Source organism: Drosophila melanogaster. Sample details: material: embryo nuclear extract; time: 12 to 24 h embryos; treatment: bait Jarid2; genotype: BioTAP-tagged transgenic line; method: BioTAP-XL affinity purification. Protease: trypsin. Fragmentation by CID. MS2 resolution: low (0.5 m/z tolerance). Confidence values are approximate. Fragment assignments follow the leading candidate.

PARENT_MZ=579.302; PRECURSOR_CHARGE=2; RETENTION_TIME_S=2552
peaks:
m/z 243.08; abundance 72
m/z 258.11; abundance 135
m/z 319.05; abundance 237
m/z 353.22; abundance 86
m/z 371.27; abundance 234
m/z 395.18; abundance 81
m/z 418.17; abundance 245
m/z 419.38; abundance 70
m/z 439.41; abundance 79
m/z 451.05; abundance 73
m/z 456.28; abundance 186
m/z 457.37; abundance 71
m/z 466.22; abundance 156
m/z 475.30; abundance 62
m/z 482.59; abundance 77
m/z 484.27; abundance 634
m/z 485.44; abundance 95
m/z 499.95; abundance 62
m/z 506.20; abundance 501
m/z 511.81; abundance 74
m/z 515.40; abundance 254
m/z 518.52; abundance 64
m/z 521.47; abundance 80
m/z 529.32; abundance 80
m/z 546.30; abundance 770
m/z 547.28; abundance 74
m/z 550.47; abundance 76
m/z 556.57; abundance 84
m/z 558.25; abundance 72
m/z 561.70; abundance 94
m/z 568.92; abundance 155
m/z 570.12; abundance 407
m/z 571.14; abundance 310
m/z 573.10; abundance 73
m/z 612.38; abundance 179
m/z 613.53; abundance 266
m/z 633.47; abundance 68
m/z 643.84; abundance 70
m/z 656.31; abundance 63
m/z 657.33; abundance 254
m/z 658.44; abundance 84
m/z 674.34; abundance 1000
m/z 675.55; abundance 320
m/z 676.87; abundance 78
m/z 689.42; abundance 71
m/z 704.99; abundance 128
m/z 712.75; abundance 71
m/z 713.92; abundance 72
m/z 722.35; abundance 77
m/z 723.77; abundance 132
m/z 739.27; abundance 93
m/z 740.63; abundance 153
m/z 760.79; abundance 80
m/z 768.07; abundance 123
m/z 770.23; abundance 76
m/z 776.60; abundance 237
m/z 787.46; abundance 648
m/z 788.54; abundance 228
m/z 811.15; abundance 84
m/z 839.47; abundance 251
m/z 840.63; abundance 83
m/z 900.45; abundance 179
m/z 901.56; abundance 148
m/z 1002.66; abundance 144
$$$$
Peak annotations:
y2 +YH: 319.05
y3 +V: 418.17
y4 +Q: 546.30
y5 +Q: 674.34
y6 +L: 787.46
y7 +L: 900.45
y8^2 +E: 515.40
b3 +GAE: 258.11
b4 +L: 371.27
b5 +L: 484.27
b6 +Q: 612.38
b8 +QV: 839.47
b9 +Y: 1002.66
y4-NH3: 529.32
y5-H2O: 656.31
y5-NH3: 657.33
b4-H2O: 353.22
b5-H2O: 466.22
b7-H2O: 722.35
a5: 456.28
parent-H2O^2: 570.12
b5 13C: 485.44
y4 13C: 547.28
y5-NH3 13C: 658.44
y6 13C: 788.54
b8 13C: 840.63
ID: GAELLQQVYH (very strong, 99%)
Mods: none
Elemental formula: C52H80N14O16
Calculated mass: 1156.5877 Da
Share of listed intensity explained: 60%
Backbone bonds with an ion: 8 of 9
Source protein: Vitellogenin-1 (Yp1, P02843)
Organism: Drosophila melanogaster
Residues the ladder does not order: G1-A2